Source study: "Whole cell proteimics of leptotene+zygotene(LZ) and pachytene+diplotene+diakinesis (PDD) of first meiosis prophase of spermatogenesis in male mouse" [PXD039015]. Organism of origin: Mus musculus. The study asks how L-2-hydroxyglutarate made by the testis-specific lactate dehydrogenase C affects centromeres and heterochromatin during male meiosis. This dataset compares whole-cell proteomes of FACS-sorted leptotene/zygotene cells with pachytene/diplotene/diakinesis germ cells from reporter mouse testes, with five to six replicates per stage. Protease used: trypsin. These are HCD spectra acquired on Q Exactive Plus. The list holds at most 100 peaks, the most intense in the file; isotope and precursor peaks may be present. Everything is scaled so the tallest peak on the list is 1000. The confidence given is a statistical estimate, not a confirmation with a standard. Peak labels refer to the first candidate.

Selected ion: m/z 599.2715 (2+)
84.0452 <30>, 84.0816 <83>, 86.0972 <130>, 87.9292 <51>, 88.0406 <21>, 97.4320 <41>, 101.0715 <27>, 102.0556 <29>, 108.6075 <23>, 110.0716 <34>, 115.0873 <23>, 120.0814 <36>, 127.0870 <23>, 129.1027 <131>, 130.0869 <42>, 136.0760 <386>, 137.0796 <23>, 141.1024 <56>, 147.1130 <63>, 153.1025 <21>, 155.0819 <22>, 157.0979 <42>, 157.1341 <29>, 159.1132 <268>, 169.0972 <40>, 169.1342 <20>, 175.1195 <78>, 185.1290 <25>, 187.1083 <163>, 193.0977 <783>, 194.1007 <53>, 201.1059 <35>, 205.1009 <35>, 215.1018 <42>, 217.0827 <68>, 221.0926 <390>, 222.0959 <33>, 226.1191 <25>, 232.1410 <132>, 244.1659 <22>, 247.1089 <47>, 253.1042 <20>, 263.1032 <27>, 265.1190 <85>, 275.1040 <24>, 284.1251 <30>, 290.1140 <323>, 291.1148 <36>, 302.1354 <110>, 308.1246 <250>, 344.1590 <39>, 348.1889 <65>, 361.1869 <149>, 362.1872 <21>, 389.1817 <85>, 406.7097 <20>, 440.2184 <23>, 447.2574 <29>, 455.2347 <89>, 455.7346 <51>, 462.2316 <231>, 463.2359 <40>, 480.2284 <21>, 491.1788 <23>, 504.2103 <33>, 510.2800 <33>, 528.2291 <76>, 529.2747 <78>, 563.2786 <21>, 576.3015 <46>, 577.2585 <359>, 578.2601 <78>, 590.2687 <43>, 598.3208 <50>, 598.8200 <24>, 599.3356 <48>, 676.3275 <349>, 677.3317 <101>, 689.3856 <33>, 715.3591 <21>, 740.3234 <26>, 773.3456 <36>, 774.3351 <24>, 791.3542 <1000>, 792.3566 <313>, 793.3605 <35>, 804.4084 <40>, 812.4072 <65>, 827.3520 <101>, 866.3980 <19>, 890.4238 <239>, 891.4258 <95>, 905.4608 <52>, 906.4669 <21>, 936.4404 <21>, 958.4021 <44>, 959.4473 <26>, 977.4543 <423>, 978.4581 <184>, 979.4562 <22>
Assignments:
175.1195  y1+ +R
232.1410  y2+ +G
361.1869  y3+ +E
462.2316  y4+ +T
577.2585  y5+ +D
676.3275  y6+ +V
791.3542  y7+ +D
890.4238  y8+ +V
977.4543  y9+ +S
221.0926  b2+ +GY
308.1246  b3+ +S
344.1590  y3-NH3+
773.3456  y7-H2O+
774.3351  y7-NH3+
959.4473  y9-H2O+
480.2284  y9-H2O++
290.1140  b3-H2O+
389.1817  b4-H2O+
504.2103  b5-H2O+
193.0977  a2+
590.2687  parent-H2O++
159.1132  internal-SV-CO
169.0972  internal-SV-H2O
187.1083  internal-SV
215.1018  internal-VD
217.0827  internal-DT
284.1251  internal-SVD-H2O
302.1354  internal-SVD
84.0452  immonium E-H2O
88.0406  immonium D
102.0556  immonium E
136.0760  immonium Y
137.0796  immonium Y iso1
194.1007  a2+ iso1
222.0959  b2+ iso1
291.1148  b3-H2O+ iso1
362.1872  y3+ iso1
463.2359  y4+ iso1
578.2601  y5+ iso1
677.3317  y6+ iso1
792.3566  y7+ iso1
793.3605  y7+ iso2
891.4258  y8+ iso1
978.4581  y9+ iso1
979.4562  y9+ iso2
Candidates:
1. GYSVDVDTEGR (prob. 90%)
Chemical formula: C49H76N14O21
Theoretical neutral mass: 1196.5309 Da
Precursor mass error: -2.1 ppm
Explained intensity: 75%
Protein match: Serine/threonine-protein kinase 31 (Stk31, Q99MW1)
Observed mass: 1196.528 Da
Order taken from the database: G1-Y2